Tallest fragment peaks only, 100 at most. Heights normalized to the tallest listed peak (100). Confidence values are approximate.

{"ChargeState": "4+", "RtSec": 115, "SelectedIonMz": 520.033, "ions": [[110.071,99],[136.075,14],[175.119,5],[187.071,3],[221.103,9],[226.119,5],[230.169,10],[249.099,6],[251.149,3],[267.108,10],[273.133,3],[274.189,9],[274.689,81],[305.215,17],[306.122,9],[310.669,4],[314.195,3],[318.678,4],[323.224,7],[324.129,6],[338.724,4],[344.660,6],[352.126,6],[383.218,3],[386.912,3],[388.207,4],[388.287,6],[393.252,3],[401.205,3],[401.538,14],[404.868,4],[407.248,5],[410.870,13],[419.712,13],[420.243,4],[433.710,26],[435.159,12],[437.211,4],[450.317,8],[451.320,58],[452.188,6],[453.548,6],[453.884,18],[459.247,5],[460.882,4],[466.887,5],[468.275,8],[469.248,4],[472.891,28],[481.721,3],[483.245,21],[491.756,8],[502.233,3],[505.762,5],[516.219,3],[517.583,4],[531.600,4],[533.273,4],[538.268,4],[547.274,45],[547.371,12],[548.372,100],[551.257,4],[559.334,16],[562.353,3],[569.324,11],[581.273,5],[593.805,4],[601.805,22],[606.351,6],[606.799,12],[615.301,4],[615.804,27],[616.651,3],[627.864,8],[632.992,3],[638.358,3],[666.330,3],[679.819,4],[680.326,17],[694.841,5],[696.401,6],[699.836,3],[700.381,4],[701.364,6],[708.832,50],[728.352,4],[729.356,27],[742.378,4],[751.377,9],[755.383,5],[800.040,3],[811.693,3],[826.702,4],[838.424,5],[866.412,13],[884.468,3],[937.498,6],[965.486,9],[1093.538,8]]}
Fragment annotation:
m/z 451.320: y1 +K[+304.2071]
m/z 548.372: y2 +P
m/z 274.689: y2 2+
m/z 606.351: y8 2+
m/z 468.275: b1 +[+304.2071]-Y
m/z 569.324: b2 +T
m/z 729.356: b3 +C[+57.0215]
m/z 866.412: b4 +H
m/z 433.710: b4 2+
m/z 965.486: b5 +V
m/z 483.245: b5 2+
m/z 1093.538: b6 +Q
m/z 547.274: b6 2+
m/z 615.804: b7 2+ +H
m/z 410.870: b7 3+
m/z 680.326: b8 2+ +E
m/z 453.884: b8 3+
m/z 708.832: b9 2+ +G
m/z 472.891: b9 3+
m/z 538.268: b6-H2O 2+
m/z 606.799: b7-H2O 2+
m/z 699.836: b9-H2O 2+
m/z 701.364: a3
m/z 187.071: internal EG
m/z 249.099: internal HE-H2O
m/z 267.108: internal HE
m/z 324.129: internal HEG
m/z 437.211: internal HEGL
m/z 452.188: internal QHEG
m/z 110.071: immonium H
m/z 136.075: immonium Y
m/z 305.215: cleaved tag
Best hit: [+304.2071]-YTC[+57.0215]HVQHEGLPK[+304.2071]
How sure: confident, 99%
Mods: a TMTpro tag on the N-terminus, carbamidomethylation on C3 and a TMTpro tag on K12
Share of listed intensity explained: 67%
Cleavages seen: 11 of 11
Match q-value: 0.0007
Precursor neutral mass: 2076.103 Da
Order taken from the database: none

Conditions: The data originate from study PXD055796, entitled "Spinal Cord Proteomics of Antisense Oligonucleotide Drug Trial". The biological source of the sample is Homo sapiens. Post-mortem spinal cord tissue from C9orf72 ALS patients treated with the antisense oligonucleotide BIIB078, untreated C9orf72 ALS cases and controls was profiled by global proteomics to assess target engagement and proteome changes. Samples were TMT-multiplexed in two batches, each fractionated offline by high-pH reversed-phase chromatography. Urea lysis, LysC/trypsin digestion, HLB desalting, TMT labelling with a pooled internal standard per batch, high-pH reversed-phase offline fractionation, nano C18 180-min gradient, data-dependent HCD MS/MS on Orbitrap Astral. The digest was prepared with trypsin. Fragmentation by HCD; spectra measured on Orbitrap Astral.